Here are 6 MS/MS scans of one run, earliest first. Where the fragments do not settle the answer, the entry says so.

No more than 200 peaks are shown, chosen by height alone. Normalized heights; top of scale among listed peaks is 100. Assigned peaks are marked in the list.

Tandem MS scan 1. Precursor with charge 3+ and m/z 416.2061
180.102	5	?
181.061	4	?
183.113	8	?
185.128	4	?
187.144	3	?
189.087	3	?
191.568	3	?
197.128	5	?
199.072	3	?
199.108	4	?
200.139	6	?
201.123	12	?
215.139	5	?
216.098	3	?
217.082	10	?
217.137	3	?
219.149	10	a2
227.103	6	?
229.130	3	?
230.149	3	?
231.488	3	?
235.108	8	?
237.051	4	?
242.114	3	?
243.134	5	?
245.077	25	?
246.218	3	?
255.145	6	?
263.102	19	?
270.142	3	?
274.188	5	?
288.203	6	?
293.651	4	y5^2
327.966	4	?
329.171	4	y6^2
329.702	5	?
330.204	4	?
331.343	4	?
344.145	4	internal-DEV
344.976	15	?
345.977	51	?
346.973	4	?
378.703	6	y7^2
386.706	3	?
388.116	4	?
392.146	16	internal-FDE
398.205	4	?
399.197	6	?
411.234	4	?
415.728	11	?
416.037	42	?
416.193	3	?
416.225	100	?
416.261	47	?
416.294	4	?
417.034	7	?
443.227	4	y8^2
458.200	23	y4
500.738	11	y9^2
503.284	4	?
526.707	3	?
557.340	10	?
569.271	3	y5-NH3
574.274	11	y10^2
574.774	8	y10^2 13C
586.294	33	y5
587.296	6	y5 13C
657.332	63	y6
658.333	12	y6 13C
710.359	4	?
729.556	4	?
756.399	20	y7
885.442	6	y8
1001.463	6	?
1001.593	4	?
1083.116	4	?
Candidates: {"VFDEVAKEN(-nh3)GR": "70%"}

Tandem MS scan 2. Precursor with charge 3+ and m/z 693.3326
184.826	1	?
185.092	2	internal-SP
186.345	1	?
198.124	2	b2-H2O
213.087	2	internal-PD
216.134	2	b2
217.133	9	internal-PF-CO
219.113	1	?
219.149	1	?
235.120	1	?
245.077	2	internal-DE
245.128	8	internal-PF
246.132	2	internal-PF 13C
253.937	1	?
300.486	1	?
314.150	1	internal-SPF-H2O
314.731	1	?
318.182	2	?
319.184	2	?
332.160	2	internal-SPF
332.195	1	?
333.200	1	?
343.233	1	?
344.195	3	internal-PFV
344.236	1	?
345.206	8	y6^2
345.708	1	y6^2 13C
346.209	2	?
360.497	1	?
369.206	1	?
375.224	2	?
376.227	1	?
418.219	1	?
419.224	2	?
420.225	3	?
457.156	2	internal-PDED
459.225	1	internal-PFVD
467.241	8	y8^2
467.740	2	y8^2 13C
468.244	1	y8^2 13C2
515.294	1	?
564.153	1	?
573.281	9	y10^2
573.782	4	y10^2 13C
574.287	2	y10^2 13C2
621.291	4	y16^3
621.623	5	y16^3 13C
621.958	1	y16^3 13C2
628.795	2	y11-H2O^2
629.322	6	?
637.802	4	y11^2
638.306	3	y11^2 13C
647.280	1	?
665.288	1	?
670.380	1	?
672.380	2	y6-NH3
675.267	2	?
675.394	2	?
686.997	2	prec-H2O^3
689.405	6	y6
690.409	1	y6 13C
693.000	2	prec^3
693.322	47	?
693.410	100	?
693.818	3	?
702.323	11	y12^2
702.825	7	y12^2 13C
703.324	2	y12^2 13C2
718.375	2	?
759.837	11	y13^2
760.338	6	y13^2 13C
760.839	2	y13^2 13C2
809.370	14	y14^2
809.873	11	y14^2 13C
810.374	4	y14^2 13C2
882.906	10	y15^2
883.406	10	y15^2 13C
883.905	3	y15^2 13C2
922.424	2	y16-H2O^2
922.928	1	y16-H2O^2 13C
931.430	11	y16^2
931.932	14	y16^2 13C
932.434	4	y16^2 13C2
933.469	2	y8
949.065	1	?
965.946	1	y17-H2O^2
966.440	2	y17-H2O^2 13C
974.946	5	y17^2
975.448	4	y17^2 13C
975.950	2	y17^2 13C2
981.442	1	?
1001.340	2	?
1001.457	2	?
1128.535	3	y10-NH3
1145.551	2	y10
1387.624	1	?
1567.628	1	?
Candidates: {"KSPFVDEEPDEDGSTIRR at M+1": "99%"}
Modifications: none | Intensity explained: 54% | Taxon: Chlorobaculum tepidum | Order taken from the database: P9-D10, E11-D12, G13-R18

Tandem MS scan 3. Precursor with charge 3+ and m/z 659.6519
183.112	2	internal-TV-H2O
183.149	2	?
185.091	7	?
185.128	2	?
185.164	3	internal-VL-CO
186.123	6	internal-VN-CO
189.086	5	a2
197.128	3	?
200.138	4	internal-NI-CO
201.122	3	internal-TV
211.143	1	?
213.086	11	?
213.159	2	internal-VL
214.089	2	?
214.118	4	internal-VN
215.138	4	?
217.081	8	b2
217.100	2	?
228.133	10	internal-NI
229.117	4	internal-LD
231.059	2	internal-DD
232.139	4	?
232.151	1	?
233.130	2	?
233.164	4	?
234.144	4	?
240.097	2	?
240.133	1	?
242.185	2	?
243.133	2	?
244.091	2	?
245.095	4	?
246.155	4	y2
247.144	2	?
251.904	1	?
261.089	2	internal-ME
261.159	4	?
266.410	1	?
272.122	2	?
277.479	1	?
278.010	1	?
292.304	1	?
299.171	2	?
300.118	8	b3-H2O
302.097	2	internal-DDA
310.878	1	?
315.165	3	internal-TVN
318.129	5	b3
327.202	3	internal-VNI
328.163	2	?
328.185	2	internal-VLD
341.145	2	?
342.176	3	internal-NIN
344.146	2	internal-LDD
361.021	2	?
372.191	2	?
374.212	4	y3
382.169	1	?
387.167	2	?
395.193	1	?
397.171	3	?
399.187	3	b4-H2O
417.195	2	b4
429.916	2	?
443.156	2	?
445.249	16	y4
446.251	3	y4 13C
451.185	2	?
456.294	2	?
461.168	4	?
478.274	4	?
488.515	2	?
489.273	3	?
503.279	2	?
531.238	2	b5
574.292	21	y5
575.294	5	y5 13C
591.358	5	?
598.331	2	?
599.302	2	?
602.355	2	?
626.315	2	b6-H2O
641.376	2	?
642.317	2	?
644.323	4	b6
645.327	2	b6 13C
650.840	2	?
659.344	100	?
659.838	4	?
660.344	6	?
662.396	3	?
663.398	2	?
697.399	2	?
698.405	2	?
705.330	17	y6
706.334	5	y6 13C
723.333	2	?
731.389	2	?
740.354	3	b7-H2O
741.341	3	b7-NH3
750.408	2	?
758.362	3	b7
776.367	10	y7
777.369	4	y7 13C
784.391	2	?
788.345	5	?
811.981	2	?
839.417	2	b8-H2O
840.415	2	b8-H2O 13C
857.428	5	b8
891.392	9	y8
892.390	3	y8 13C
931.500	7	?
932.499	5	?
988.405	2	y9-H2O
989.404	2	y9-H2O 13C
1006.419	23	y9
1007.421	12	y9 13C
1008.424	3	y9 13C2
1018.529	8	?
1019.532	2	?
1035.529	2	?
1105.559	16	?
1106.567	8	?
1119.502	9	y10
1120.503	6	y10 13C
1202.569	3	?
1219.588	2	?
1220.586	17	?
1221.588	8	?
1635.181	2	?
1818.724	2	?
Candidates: {"SETVNINVLDDAMEAQAR at M+1": "99%"}
Modifications: none | Intensity explained: 44% | Taxon: Chlorobaculum tepidum | Order taken from the database: S1-E2, A17-R18

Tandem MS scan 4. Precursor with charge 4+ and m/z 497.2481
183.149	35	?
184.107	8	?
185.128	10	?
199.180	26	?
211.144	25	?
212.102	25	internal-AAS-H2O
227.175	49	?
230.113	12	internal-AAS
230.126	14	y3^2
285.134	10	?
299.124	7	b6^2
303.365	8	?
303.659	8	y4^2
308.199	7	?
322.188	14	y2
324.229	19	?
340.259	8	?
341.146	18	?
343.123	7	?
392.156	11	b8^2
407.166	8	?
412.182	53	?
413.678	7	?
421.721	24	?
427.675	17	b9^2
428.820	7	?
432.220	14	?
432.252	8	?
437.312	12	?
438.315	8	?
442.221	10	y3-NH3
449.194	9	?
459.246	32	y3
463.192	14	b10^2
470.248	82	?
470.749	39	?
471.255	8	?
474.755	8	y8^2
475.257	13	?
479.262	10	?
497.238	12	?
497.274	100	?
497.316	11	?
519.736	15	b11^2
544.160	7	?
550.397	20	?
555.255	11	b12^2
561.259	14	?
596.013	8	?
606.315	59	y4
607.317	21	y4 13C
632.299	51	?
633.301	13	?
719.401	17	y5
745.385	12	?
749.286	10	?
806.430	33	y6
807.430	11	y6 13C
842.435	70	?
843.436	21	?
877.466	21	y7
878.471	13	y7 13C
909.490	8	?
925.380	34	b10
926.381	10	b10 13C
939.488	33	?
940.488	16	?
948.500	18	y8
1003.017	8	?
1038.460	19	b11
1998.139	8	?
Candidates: {"GFTD(-h2o)GHADAALAASIFHFR": "40%", "GFT(-h2o)DGHADAALAASIFHFR": "35%", "GFTDGHAD(-h2o)AALAASIFHFR": "10%"}
Taxon: Chlorobaculum tepidum

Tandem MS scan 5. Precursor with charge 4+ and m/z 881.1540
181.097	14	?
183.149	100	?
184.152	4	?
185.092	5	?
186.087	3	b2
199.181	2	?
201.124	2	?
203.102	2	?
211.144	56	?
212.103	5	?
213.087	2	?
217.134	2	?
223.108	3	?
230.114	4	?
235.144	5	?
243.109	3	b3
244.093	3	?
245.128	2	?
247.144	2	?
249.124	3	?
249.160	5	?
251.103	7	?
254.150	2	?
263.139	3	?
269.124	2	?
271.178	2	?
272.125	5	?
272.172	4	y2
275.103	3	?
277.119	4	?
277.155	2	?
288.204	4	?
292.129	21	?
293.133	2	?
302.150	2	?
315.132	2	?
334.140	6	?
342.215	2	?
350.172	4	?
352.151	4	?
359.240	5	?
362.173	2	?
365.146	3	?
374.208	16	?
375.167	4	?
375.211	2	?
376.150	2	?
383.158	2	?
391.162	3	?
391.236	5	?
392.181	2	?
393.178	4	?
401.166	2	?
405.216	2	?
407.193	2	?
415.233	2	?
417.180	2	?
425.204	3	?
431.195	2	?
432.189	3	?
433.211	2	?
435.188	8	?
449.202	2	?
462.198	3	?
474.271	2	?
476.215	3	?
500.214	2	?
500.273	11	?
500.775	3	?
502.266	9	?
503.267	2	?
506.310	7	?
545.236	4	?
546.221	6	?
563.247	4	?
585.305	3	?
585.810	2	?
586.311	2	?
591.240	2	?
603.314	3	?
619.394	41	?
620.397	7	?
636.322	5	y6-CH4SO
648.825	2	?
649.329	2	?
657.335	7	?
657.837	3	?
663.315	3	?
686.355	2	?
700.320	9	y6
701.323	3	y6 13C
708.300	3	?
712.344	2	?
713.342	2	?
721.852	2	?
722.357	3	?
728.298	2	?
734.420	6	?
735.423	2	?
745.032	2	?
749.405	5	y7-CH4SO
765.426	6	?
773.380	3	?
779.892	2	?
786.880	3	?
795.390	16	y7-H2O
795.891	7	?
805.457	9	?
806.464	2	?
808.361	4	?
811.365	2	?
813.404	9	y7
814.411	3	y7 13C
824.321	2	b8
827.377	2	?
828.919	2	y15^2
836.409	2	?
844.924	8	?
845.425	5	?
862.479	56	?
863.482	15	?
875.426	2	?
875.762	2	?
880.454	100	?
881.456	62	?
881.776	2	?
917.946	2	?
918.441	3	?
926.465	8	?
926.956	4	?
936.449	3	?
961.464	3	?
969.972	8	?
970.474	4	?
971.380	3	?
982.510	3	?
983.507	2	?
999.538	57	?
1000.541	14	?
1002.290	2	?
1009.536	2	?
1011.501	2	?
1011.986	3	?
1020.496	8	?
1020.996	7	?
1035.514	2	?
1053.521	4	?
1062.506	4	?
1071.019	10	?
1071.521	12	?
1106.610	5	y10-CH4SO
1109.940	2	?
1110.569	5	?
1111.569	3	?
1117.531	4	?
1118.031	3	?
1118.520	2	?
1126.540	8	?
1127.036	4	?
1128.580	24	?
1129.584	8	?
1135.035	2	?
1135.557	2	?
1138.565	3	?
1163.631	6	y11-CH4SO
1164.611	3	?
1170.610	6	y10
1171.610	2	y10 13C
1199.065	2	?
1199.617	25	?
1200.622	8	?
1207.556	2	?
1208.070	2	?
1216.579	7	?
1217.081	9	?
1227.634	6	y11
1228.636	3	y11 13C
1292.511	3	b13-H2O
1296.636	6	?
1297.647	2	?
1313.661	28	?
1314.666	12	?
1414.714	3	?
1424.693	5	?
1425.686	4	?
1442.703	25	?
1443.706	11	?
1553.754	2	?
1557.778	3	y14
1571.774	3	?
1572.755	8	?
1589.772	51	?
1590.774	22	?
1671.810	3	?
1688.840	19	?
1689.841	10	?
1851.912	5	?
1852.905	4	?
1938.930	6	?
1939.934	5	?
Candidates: {"GQGAYMTDVDGNTYLDYVGSWGPFILGSM(ox)HPR at M+1": "65%"}

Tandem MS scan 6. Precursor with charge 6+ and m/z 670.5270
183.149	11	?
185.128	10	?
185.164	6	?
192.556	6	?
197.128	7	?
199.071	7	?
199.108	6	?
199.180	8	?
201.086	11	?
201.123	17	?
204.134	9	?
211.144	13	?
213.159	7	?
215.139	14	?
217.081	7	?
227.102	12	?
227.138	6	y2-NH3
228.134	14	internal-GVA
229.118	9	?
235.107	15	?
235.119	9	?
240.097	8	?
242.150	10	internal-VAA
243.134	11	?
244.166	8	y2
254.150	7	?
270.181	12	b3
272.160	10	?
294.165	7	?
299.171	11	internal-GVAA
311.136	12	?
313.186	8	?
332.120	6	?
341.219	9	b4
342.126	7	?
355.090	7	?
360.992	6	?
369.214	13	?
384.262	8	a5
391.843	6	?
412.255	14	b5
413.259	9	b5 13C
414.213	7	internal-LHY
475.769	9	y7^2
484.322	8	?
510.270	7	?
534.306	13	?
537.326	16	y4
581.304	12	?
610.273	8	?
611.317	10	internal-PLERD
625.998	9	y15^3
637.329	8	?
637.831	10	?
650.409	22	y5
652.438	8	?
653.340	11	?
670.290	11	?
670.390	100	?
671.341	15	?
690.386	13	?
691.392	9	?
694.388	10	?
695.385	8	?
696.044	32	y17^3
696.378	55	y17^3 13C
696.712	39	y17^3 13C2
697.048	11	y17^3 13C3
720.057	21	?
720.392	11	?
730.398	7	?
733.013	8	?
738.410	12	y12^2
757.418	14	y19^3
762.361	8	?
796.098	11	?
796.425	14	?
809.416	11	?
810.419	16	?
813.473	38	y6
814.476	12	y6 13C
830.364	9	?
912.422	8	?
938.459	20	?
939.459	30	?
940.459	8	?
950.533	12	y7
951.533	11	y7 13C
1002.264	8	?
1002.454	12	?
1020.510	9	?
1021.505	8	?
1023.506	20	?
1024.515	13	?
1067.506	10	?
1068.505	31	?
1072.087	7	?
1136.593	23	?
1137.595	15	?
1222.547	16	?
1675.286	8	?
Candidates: {"IGVAAIYFPHISNFTDLAPLERDPSVELHYLHRPK at M+2": "85%"}
Modifications: none | Intensity explained: 31% | Taxon: Chlorobaculum tepidum | Order taken from the database: I1-V3, I6-D16, L17-A18, P19-L20, E21-D23, P24-L28, H32-R33, P34-K35

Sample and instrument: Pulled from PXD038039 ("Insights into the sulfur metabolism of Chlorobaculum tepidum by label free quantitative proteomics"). Material from Chlorobaculum tepidum TLS was analysed. Sample details: material: whole cell lysate; time: 20 hours post incubation. The digestion used trypsin. The fragments were produced by HCD.